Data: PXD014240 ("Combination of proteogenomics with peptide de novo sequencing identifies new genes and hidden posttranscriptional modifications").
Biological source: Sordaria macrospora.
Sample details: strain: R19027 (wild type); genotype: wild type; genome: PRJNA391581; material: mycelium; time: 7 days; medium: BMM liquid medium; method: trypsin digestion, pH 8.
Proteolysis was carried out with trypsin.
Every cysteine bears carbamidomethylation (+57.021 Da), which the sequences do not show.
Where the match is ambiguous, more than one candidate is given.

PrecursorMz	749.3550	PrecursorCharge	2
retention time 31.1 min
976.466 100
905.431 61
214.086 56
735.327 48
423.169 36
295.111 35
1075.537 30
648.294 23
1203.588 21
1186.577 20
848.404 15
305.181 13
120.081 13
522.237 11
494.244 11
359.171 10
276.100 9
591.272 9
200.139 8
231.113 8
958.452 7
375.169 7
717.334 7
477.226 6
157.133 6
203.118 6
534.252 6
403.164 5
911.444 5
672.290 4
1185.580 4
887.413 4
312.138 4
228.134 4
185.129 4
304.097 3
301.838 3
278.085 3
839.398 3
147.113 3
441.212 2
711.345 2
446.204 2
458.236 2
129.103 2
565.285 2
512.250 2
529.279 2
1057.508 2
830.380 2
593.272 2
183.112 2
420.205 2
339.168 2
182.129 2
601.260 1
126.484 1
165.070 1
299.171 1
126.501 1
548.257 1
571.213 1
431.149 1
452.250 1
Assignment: FM[Oxidation]QVAGLSGGGGDGTK [0.99]
PTMs: oxidation on M2
Chemical formula: C62H100N18O23S
Monoisotopic mass: 1496.6929 Da
Precursor mass error: +1.7 ppm
Matched intensity: 80%
Bond coverage: 13 of 15
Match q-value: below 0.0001
Protein's organism: Sordaria macrospora
Neutral mass: 1496.695 Da
Stretches of unproven order: F1-M2, G14-T15
Peak labels: 147.113 is y(1), 305.181 is y(3), 420.205 is y(4), 477.226 is y(5), 534.252 is y(6), 591.272 is y(7), 648.294 is y(8), 735.327 is y(9), 848.404 is y(10), 905.431 is y(11), 976.466 is y(12), 1075.537 is y(13), 1203.588 is y(14), 295.111 is b(2), 423.169 is b(3), 522.237 is b(4), 593.272 is b(5), 129.103 is y(1)-H2O, 887.413 is y(11)-H2O, 958.452 is y(12)-H2O, 1185.580 is y(14)-H2O, 1186.577 is y(14)-NH3, 231.113 is b(2)-CH4SO, 359.171 is b(3)-CH4SO, 458.236 is b(4)-CH4SO, 529.279 is b(5)-CH4SO, 494.244 is a(4), 200.139 is int QV-CO, 228.134 is int QV, 276.100 is int M[Oxidation]Q, 299.171 is int QVA, 375.169 is int M[Oxidation]QV, 446.204 is int M[Oxidation]QVA, 120.081 is immonium F